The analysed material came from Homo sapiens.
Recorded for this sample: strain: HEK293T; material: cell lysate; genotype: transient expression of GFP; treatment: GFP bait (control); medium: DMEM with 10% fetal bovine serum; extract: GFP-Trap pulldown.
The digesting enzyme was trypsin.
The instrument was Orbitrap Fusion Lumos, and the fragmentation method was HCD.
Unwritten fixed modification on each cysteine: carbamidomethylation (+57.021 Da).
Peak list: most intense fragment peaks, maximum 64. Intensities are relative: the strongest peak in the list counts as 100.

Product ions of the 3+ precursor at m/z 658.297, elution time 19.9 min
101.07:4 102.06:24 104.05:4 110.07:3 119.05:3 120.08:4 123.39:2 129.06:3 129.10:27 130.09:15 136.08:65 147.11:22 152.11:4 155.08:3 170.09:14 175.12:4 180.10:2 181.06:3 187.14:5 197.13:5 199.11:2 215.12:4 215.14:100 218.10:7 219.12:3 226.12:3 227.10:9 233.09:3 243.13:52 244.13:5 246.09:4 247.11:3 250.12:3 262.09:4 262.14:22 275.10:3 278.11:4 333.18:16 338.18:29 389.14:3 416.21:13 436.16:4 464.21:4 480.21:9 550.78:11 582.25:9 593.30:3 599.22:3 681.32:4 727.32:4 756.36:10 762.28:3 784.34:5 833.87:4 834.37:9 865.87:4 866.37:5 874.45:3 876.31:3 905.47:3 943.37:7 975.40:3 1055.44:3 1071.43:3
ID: LEYNYNSHN[Ammonia-loss]VYIM[Oxidation]ADK
Probability: 0.40
Competing matches: LEYNYN[Ammonia-loss]SHNVYIM[Oxidation]ADK (0.30); another sequence or form (0.30)
These differ only in where the modification sits.
Observed mass: 1971.869 Da
Peak annotations (top candidate): immonium E (102.06), immonium M (104.05), immonium H (110.07), y1-H2O (129.10), y1-NH3 (130.09), immonium Y (136.08), y1 (147.11), a2 (215.14), b2 (243.13), internal YN-CO (250.12), y2 (262.14), internal YN (278.11), y3 (333.18), y4-CH4SO (416.21), internal NSHN[Ammonia-loss] (436.16), y4 (480.21), y5 (593.30), y12 2+ (727.32), y6 (756.36), y13 2+ (784.34), y14-CH4SO 2+ (833.87), y14 2+ (865.87), b7-H2O (866.37)